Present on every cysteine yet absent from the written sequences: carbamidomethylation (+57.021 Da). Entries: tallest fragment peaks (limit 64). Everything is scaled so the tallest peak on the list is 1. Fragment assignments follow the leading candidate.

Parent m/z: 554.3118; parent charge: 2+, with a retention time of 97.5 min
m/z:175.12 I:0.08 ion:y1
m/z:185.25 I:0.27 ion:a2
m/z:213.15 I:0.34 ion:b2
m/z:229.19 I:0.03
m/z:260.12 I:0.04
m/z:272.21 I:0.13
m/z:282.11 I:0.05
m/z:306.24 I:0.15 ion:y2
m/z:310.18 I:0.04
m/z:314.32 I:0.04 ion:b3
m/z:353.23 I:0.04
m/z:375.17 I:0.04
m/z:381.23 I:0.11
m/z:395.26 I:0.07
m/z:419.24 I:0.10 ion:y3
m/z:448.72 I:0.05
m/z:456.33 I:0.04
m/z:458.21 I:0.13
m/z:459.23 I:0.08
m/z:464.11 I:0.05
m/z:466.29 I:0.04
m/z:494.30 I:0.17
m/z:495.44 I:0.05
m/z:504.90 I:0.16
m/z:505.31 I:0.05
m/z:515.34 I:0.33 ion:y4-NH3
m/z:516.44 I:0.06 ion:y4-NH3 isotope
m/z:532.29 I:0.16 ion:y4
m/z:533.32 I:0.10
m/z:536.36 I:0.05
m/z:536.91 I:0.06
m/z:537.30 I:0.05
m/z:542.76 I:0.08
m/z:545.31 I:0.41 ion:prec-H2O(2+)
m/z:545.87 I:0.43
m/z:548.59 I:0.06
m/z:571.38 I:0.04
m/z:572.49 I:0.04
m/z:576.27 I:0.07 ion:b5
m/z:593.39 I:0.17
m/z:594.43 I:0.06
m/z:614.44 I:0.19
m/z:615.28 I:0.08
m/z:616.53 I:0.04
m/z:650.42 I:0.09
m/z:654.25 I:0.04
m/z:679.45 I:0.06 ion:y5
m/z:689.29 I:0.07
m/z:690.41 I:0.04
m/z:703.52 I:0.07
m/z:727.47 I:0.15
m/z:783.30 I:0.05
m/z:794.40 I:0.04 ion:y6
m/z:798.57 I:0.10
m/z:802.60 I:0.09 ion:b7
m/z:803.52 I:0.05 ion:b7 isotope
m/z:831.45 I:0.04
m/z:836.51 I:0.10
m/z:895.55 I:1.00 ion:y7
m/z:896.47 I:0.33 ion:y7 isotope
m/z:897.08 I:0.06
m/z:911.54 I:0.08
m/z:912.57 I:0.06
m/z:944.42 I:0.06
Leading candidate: IVTDFILMR
Match confidence: near certain, 99%
Mods: none | Calculated mass: 1106.6158 Da | Matched intensity: 48% | Bond coverage: 7 of 8 | Organism: Prymnesium parvum | Neutral mass: 1106.609 Da | Residues whose order the peaks leave open: I1-V2

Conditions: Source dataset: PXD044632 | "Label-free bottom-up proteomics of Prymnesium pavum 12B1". The sample under study is from Prymnesium parvum. Recorded for this sample: strain: 12B1; material: lyophilized cell pellet; extract: tryptic peptides (urea/SDS lysate). The proteins had been digested by trypsin. Instrument: Orbitrap Fusion; fragmentation: CID. Fragment masses are of low resolution, good to about 0.5 m/z.